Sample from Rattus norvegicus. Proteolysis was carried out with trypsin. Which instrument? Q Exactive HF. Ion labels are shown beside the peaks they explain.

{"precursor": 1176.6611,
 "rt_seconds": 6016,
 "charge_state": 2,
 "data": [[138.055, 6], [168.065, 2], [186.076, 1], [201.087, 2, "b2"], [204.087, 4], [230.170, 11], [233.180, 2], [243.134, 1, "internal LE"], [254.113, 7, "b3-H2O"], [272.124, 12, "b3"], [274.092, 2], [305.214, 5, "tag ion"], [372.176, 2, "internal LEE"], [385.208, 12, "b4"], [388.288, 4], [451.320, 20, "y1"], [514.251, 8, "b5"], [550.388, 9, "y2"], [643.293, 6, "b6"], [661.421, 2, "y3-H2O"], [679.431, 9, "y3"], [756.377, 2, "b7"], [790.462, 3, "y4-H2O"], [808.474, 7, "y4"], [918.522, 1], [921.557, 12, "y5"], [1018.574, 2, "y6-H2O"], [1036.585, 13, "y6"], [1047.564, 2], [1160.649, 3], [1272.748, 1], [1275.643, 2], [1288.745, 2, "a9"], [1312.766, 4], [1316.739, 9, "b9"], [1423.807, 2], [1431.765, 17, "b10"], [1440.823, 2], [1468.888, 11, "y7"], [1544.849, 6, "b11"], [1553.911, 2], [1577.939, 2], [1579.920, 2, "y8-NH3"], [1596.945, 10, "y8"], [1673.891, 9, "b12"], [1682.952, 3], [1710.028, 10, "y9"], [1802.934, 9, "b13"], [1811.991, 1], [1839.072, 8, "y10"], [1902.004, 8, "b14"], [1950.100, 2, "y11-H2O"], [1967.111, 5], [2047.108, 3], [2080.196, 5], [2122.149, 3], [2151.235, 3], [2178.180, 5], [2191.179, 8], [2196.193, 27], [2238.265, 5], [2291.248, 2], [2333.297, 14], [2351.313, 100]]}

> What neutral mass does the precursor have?
Neutral mass = 2 × (m/z − 1.00728) = 2351.308 Da.

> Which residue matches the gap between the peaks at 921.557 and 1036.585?
The gap is 115.028, which matches aspartate (D), residue mass 115.027.

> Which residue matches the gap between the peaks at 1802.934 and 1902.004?
Gap 99.070: valine (V), residue mass 99.068.

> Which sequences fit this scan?
#1 [+42.0106]-ASALEELQK[+304.2071]DLEEVK[+304.2071]	99%

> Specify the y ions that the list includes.
y1, y2, y3, y4, y5, y6, y7, y8, y9 and y10.